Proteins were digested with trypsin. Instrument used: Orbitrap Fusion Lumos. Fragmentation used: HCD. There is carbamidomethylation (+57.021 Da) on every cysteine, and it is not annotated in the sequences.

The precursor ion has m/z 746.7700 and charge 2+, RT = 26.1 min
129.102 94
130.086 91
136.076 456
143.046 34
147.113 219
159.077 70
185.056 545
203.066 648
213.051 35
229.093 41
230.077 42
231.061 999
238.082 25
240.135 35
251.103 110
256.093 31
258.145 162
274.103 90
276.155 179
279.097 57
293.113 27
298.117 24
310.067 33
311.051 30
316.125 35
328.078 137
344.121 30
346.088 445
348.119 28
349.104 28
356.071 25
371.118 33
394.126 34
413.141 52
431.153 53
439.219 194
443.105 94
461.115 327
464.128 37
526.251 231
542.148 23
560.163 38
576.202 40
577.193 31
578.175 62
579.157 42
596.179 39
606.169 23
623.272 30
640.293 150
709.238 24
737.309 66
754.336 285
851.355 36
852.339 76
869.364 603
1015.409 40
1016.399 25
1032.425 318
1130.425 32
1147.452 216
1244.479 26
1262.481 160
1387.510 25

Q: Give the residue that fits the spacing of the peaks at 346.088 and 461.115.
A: Between the peaks lies a gap of 115.027, matching aspartate (D), for which the residue mass is 115.027.

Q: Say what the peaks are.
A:
mz,ion
231.061,b2
203.066,a2
869.364,y7
136.076,immonium Y
346.088,b3
461.115,b4
1032.425,y8
754.336,y6
526.251,y4
147.113,y1
1147.452,y9
439.219,y3
276.155,y2
258.145,y2-H2O
1262.481,y10
640.293,y5
328.078,b3-H2O
251.103,int. SY
129.102,y1-H2O
443.105,b4-H2O
130.086,y1-NH3
852.339,y7-NH3
737.309,y6-NH3
279.097,int. DY
431.153,int. DNNS
230.077,int. DN
229.093,int. NN
1015.409,y8-NH3
851.355,y7-H2O
316.125,int. NNS
213.051,b2-H2O
394.126,int. DDY
1130.425,y9-NH3
344.121,int. DNN
623.272,y5-NH3
293.113,int. YE
1244.479,y10-H2O
298.117,int. NNS-H2O
606.169,b5-H2O

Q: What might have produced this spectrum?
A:
* DDDDYDNNSYEK (prob. 99%)

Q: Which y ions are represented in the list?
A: y1, y2, y3, y4, y5, y6, y7, y8, y9 and y10.

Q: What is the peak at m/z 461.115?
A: m/z 461.115, ion b4, the first 4 residues (DDDD), charge 1+.

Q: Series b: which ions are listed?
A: b2, b3 and b4.

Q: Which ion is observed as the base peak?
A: The ion b2 gives the peak at m/z 231.061; it corresponds to the first 2 residues (DD), charge 1+.